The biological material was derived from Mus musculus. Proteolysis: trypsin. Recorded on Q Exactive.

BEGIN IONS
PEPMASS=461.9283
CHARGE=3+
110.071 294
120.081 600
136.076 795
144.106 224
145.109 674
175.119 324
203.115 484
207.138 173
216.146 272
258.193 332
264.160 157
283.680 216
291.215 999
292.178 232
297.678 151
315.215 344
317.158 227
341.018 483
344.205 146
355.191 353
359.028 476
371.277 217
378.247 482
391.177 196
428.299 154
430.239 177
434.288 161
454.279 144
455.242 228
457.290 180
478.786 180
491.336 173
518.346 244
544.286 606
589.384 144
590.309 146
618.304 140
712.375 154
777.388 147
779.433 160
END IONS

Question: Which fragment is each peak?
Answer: y1 (291.215), y2 (378.247), y3 (491.336), b2 (317.158), b3 (430.239), b4 (544.286), b6-H2O (712.375), imm Y (136.076), intact tag (145.109)

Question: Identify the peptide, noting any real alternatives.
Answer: (itraq4)-GDLNVSYLSK(itraq4) [99%]